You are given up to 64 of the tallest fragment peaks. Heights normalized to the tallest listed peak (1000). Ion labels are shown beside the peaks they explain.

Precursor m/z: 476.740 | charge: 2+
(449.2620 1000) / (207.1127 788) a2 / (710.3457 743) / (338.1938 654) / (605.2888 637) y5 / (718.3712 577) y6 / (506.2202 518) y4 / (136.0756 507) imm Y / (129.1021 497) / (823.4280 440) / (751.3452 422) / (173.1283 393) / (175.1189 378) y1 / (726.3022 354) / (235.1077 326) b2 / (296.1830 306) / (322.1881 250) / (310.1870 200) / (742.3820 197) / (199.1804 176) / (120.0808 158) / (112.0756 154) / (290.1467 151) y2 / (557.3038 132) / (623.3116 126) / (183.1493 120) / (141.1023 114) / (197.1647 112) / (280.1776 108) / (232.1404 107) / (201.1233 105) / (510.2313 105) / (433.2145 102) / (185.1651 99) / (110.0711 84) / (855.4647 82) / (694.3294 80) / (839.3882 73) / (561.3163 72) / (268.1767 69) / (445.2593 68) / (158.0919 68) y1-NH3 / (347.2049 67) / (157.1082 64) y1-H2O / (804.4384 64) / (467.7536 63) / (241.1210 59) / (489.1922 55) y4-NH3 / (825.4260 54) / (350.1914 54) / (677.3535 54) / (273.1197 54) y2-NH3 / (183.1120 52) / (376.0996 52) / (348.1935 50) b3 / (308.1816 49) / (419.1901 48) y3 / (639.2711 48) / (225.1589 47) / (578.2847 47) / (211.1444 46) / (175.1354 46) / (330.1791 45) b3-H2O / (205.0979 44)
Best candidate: AYLVSEDR, firm, 99%
PTMs: none | Molecular formula: C41H65N11O15 | Theoretical neutral mass: 951.4662 Da | Matched intensity: 33% | Backbone bonds with an ion: 6 of 7 | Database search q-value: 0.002 | Organism: Mycobacterium tuberculosis | Order taken from the database: A1-Y2
Probable co-eluting peptide: KLSFETAR (2+, m/z 476.27): y3 347.2049, y5 623.3116, y6 710.3457, y7 823.4280

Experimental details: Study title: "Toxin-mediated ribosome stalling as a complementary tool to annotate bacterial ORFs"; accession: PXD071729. Organism: Mycobacterium tuberculosis H37Rv. Enzyme used for proteolysis: trypsin. Acquisition instrument: Orbitrap Eclipse.